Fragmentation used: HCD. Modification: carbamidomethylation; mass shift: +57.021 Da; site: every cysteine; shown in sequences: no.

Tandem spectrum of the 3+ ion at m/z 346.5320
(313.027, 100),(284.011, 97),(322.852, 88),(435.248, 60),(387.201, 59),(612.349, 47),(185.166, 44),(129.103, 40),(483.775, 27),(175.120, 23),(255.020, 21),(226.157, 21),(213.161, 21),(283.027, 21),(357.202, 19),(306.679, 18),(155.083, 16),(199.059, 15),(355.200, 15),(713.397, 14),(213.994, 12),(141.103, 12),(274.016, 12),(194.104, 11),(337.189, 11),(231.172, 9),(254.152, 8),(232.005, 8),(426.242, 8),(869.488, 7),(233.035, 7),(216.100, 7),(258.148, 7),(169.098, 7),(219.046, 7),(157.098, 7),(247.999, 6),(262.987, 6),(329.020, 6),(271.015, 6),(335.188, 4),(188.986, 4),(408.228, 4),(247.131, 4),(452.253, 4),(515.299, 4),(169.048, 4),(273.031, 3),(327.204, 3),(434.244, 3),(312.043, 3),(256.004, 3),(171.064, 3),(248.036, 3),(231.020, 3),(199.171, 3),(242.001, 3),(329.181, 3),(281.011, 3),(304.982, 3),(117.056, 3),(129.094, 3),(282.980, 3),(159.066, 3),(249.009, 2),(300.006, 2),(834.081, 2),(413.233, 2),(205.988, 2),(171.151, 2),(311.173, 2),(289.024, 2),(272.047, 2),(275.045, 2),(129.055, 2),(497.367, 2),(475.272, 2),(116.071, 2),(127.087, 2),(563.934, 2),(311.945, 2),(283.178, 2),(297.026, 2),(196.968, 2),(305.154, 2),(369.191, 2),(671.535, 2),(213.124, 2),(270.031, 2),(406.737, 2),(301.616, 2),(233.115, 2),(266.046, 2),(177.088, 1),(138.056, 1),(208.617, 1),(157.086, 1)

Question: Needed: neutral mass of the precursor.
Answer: Mass (neutral) 1036.574 Da, computed as (m/z − 1.00728) × 3.

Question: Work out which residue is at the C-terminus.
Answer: R (arginine).

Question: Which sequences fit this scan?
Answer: {"APGVTPKPDR": "99%"}

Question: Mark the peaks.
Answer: 141.103 = a2, 169.098 = b2, 175.120 = y1, 194.104 = y3^2+, 254.152 = int PGV, 258.148 = int GVT, 306.679 = y5^2+, 322.852 = y9^3+, 327.204 = int TPK, 355.200 = int PGVT, 357.202 = y6^2+, 369.191 = y3-H2O, 387.201 = y3, 406.737 = y7^2+, 408.228 = b5-H2O, 435.248 = y8^2+, 452.253 = int PGVTP, 483.775 = y9^2+, 515.299 = y4, 612.349 = y5, 713.397 = y6, 869.488 = y8